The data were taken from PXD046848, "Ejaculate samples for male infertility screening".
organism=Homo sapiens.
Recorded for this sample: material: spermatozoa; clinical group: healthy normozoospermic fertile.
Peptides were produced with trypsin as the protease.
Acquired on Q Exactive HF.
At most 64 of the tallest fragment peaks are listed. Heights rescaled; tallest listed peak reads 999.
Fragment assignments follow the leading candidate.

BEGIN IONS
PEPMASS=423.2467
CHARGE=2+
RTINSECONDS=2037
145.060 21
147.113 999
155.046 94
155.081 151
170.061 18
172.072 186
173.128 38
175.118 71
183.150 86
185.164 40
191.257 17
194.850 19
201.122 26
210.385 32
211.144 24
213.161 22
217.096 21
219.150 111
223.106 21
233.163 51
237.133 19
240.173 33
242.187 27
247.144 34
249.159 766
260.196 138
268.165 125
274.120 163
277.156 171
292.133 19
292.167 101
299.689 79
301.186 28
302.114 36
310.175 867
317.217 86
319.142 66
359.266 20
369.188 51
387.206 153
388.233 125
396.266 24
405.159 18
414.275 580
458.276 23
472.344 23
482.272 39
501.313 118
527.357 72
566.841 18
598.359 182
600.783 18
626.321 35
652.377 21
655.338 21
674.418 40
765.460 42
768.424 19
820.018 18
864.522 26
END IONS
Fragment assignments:
147.113  y1
260.196  y2
317.217  y3
414.275  y4
527.357  y5
674.418  y6
172.072  b2
319.142  b3
242.187  y2-18
155.046  b2-17
302.114  b3-17
268.165  int IPG
Sequences that fit:
1. GNFIPGLK	99%
Calculated monoisotopic mass: 844.4807 Da | Explained intensity: 38% | Bonds covered: 6 of 7 | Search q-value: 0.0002 | Source protein: Pyruvate dehydrogenase E1 component subunit alpha, testis-specific form, mitochondrial (PDHA2, P29803) | Protein positions: 244-251 | Taxon: Homo sapiens | Order taken from the database: G1-N2